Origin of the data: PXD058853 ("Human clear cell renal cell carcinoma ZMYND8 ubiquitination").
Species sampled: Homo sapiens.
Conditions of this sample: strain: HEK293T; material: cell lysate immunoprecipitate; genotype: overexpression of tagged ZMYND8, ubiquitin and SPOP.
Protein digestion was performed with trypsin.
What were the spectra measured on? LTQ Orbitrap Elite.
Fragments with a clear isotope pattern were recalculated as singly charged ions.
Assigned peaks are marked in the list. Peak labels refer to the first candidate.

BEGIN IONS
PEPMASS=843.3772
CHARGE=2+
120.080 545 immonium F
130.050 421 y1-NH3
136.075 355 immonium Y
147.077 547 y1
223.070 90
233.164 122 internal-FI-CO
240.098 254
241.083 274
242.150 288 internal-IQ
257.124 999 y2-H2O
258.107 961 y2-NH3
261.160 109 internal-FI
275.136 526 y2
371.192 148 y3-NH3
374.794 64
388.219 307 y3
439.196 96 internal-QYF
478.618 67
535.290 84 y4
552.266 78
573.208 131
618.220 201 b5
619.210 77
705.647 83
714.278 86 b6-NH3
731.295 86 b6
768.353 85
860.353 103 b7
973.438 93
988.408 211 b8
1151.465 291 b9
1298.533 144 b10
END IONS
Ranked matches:
1. IDC[+57.0215]DNLEQYFIQQ (prob. 0.99)
PTMs: carbamidomethylation on C3; Formula: C73H108N18O26S; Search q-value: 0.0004; Species: Homo sapiens; Residues whose order the peaks leave open: I1-N5